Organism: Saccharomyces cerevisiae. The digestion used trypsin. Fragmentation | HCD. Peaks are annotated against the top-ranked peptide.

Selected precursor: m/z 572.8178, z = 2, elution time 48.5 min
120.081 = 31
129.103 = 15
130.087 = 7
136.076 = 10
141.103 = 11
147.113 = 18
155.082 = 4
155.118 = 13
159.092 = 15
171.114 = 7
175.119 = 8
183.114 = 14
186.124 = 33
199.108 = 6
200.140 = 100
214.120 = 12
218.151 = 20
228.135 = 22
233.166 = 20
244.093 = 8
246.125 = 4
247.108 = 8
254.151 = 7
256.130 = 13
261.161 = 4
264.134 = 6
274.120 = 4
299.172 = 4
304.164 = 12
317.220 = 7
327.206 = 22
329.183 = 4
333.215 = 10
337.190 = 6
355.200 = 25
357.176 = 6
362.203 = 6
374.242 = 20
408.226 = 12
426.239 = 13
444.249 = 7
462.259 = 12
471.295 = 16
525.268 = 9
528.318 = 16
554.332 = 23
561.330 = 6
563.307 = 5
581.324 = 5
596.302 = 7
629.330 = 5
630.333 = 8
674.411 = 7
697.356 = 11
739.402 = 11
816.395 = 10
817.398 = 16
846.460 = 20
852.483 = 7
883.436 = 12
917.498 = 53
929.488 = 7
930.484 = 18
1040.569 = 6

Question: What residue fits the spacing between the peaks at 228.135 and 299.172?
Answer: Gap 71.037: alanine (A), residue mass 71.037.

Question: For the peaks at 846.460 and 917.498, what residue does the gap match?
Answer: Measured gap 71.038 versus residue mass 71.037: a match to alanine (A).

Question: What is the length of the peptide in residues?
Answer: Number of residues: 11.

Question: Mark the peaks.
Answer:
y1 +K	147.113
y3 +SV	333.215
y4 +E	462.259
y5 +V	561.330
y6 +L	674.411
y8 +GD	846.460
y9 +A	917.498
b2 +NI	228.135
b3 +A	299.172
y1-H2O	129.103
y1-NH3	130.087
y4-H2O	444.249
a2	200.140
internal AGD	244.093
internal IAGD	357.176

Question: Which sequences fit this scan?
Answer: {"NIAGDLVESVK": "firm"}

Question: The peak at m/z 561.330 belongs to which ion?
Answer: The ion at m/z 561.330 is y5, corresponding to the last 5 residues (VESVK), charge 1+.

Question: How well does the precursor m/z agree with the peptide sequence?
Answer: Theory gives m/z 572.8141; the error is then +6.5 ppm.

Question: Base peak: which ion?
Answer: Ion a2 is the peak at m/z 200.140: the first 2 residues (NI), charge 1+, minus CO.

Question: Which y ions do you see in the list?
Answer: y1, y3, y4, y5, y6, y8 and y9.